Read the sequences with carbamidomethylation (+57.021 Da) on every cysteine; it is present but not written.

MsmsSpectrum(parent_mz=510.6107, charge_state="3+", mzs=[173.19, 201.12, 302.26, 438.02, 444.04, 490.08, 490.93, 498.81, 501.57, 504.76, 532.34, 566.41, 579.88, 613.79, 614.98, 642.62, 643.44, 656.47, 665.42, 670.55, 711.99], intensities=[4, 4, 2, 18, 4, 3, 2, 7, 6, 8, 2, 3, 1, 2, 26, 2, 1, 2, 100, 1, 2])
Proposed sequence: TVTPIKDDQGNTIK (90%)
Mods: none
Chemical formula: C65H112N18O24
Calculated mass: 1528.8097 Da
Precursor mass error: +0.4 ppm
Backbone bonds with an ion: 4 of 13
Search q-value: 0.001
Measured neutral mass: 1528.810 Da
Cleavage: one end was not made by the enzyme
Order not shown by the fragments: T1-V2, I5-Q9, G10-K14
Annotated peaks:
m/z 532.34: y5
m/z 566.41: y10++
m/z 614.98: y11++
m/z 665.42: y12++
m/z 444.04: y12+++
m/z 201.12: b2
m/z 656.47: y12-H2O++
m/z 438.02: y12-H2O+++
m/z 173.19: a2
m/z 504.76: p-H2O+++

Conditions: The sample is from Arabidopsis thaliana. Conditions of this sample: material: recombinant phototropin2 protein. Enzymatic digestion was performed using trypsin. The instrument was LTQ Orbitrap. MS2 resolution: low (0.5 m/z tolerance).